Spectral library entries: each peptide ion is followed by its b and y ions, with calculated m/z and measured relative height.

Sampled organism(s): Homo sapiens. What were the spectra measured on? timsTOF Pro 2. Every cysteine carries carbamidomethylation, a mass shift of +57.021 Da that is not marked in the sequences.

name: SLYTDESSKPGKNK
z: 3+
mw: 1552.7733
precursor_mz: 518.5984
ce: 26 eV
masses: [543.325, 545.280, 583.272, 595.804, 677.336, 845.484, 974.527]
heights: [71, 61, 71, 100, 80, 34, 27]
annotation: ["y5", "y10²⁺", "b11²⁺", "y11²⁺", "y12²⁺", "y8", "y9"]

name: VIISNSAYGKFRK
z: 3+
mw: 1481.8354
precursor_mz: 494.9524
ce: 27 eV
masses: [213.160, 303.214, 326.244, 478.769, 517.287, 579.307, 614.351, 635.849, 685.388, 1157.606]
heights: [38, 20, 37, 55, 20, 99, 40, 100, 35, 27]
annotation: ["b2", "y2", "b3", "y8²⁺", "b10²⁺", "y10²⁺", "b6", "y11²⁺", "b7", "y10"]

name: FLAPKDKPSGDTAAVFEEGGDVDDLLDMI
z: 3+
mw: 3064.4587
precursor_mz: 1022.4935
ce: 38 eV
masses: [261.160, 263.142, 332.197, 378.169, 400.737, 491.253, 521.290, 578.803, 604.337, 629.327, 664.846, 672.372, 700.364, 719.364, 749.899, 800.466, 823.433, 834.391, 887.954, 933.460, 952.475, 980.986, 984.551, 1009.497, 1048.487, 1067.010, 1105.508, 1116.545, 1162.530, 1174.058, 1197.554, 1231.572, 1257.647, 1288.114, 1291.572, 1344.656, 1367.642, 1402.169, 1403.160, 1420.615, 1467.689, 1567.683, 1666.752]
heights: [26, 36, 24, 22, 40, 15, 28, 27, 17, 38, 36, 19, 45, 19, 93, 13, 29, 20, 34, 17, 38, 19, 13, 28, 14, 18, 16, 35, 16, 18, 16, 28, 28, 41, 41, 28, 22, 62, 100, 9, 13, 9, 23]
annotation: ["b2", "y2", "b3", "y3", "b7²⁺", "y4", "b10²⁺", "b11²⁺", "y5", "b12²⁺", "b13²⁺", "b6", "b14²⁺", "y6", "b15²⁺", "b7", "b16²⁺", "y7", "b17²⁺", "y8", "b18²⁺", "b19²⁺", "b9", "b20²⁺", "y9", "b21²⁺", "y10", "b22²⁺", "y11", "b23²⁺", "y23²⁺", "b24²⁺", "b12", "b25²⁺", "y12", "b26²⁺", "y26²⁺", "b27²⁺", "y27²⁺", "y13", "b28²⁺", "y14", "y15"]

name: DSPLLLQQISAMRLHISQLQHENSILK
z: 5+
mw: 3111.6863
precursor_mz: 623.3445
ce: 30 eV
masses: [413.203, 541.304, 703.398, 705.391, 767.430, 773.920, 840.457, 895.488, 908.513, 968.516, 1109.610, 1209.659, 1237.668]
heights: [76, 75, 37, 100, 41, 70, 51, 50, 32, 32, 30, 46, 38]
annotation: ["b4", "y9²⁺", "y6", "y12²⁺", "b7", "y13²⁺", "y7", "b8", "y15²⁺", "y8", "y19²⁺", "y10", "y21²⁺"]

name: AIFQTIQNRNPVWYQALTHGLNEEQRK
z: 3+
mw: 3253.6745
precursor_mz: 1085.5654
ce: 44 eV
masses: [560.315, 642.346, 689.358, 973.506, 1035.032, 1110.565, 1348.191, 1462.250]
heights: [66, 89, 47, 54, 79, 80, 73, 100]
annotation: ["y4", "b11²⁺", "y5", "y8", "y17²⁺", "y9", "b23²⁺", "y24²⁺"]

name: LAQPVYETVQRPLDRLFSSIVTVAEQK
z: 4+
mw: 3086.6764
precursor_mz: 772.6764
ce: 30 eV
masses: [313.187, 675.367, 739.422, 774.436, 1592.864]
heights: [56, 15, 94, 100, 6]
annotation: ["b3", "y6", "y13²⁺", "y7", "y14"]

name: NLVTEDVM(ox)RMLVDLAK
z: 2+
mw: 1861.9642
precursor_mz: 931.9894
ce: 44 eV
masses: [228.134, 327.203, 331.234, 428.250, 446.261, 545.329, 658.413, 672.320, 1417.718, 1536.776]
heights: [81, 100, 96, 75, 69, 85, 64, 58, 27, 36]
annotation: ["b2", "b3", "y3", "b4", "y4", "y5", "y6", "b6", "b12", "y13"]

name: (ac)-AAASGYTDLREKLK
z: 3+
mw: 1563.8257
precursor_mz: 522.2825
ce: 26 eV
masses: [256.129, 343.161, 388.292, 393.763, 451.277, 501.801, 611.843, 655.359, 690.878, 726.396, 786.520, 892.405, 901.547, 1002.594, 1177.548]
heights: [19, 18, 4, 10, 16, 26, 32, 100, 63, 32, 12, 2, 10, 6, 12]
annotation: ["b3", "b4", "y3", "y6²⁺", "y7²⁺", "y8²⁺", "y10²⁺", "y11²⁺", "y12²⁺", "y13²⁺", "y6", "b9", "y7", "y8", "b11"]

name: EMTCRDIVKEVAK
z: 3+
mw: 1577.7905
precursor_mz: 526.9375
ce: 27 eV
masses: [317.218, 337.216, 393.758, 397.152, 446.261, 453.694, 529.322, 574.356, 609.337, 631.797, 659.861, 673.424, 678.270, 681.331, 716.850, 725.381, 793.297, 901.535, 906.381, 1005.449, 1133.544]
heights: [52, 80, 74, 40, 61, 71, 40, 55, 56, 26, 100, 39, 22, 30, 70, 66, 35, 19, 31, 37, 55]
annotation: ["y3", "y6²⁺", "y7²⁺", "b6²⁺", "y4", "b7²⁺", "y9²⁺", "y5", "y10²⁺", "b10²⁺", "y11²⁺", "y6", "b5", "b11²⁺", "b12²⁺", "y12²⁺", "b6", "y8", "b7", "b8", "b9"]

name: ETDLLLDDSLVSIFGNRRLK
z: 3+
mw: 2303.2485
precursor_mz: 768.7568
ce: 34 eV
masses: [231.098, 346.124, 372.235, 445.770, 459.209, 545.828, 572.293, 572.399, 595.362, 651.904, 685.377, 695.420, 752.933, 800.404, 810.447, 866.989, 915.431, 923.531, 980.073, 1037.586, 1088.110]
heights: [7, 22, 6, 9, 21, 10, 15, 7, 5, 6, 6, 17, 18, 5, 46, 100, 2, 34, 7, 8, 6]
annotation: ["b2", "b3", "y6²⁺", "y7²⁺", "b4", "y9²⁺", "b5", "y4", "y10²⁺", "y11²⁺", "b6", "y12²⁺", "y13²⁺", "b7", "y14²⁺", "y15²⁺", "b8", "y16²⁺", "y17²⁺", "y18²⁺", "y19²⁺"]

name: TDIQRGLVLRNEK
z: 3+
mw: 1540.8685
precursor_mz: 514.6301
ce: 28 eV
masses: [330.195, 390.198, 542.833, 546.299, 606.862, 614.326, 633.867, 659.383, 663.404, 671.347, 698.389, 720.918, 758.452, 784.431, 883.500, 928.557]
heights: [22, 14, 21, 18, 42, 9, 25, 18, 81, 16, 34, 100, 20, 17, 4, 11]
annotation: ["y5²⁺", "y3", "y9²⁺", "y4", "y10²⁺", "b5", "b11²⁺", "y5", "y11²⁺", "b6", "b12²⁺", "y12²⁺", "y6", "b7", "b8", "y8"]

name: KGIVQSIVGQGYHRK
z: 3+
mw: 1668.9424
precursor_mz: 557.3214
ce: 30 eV
masses: [299.208, 307.187, 330.682, 363.729, 394.712, 413.263, 440.273, 526.335, 572.815, 603.336, 613.367, 636.844, 660.358, 684.375, 686.378, 726.451, 762.426, 771.431, 788.416, 825.519, 845.438, 882.541, 944.506, 1010.599, 1272.681]
heights: [68, 4, 66, 91, 46, 22, 12, 33, 42, 49, 38, 100, 38, 38, 40, 33, 47, 60, 43, 33, 32, 42, 29, 37, 5]
annotation: ["b3", "b6²⁺", "y5²⁺", "b7²⁺", "y6²⁺", "b8²⁺", "y3", "b5", "y10²⁺", "y4", "b6", "y11²⁺", "y5", "b13²⁺", "y12²⁺", "b7", "b14²⁺", "y14²⁺", "y6", "b8", "y7", "b9", "y8", "b10", "y11"]